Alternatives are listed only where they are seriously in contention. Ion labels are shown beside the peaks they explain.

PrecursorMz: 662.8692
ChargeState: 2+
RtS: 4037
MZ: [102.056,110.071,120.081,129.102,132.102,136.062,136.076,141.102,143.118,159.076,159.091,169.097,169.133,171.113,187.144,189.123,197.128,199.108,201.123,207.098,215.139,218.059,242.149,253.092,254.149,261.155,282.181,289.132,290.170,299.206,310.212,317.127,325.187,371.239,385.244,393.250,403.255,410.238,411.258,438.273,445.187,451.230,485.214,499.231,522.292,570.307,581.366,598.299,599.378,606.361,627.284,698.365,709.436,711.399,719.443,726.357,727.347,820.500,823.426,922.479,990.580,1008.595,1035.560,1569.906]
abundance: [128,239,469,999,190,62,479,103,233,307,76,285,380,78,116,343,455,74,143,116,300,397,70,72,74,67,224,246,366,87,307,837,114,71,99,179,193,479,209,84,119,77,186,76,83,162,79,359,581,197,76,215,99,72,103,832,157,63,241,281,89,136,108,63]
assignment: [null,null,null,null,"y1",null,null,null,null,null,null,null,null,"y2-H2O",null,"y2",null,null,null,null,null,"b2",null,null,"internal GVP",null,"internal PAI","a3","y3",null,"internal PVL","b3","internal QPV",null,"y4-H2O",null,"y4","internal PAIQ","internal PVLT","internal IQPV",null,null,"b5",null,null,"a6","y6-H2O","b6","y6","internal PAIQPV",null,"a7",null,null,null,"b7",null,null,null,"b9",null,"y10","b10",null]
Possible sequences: {"C(cam)GVPAIQPVLTGL": "confident"}
Calculated monoisotopic mass: 1323.7221 Da; Intensity explained: 52%; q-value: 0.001; Taxon: Mus musculus; Stretches of unproven order: C1-G2, P4-A5, P8-V9

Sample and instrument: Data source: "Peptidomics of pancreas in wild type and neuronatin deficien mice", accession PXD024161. Material from Mus musculus was analysed. Sample conditions: material: pancreas; extract: peptides, guanidine HCl extraction and solid phase extraction, reduced and alkylated. The workflow contained no protease digestion step. Spectra from Q Exactive.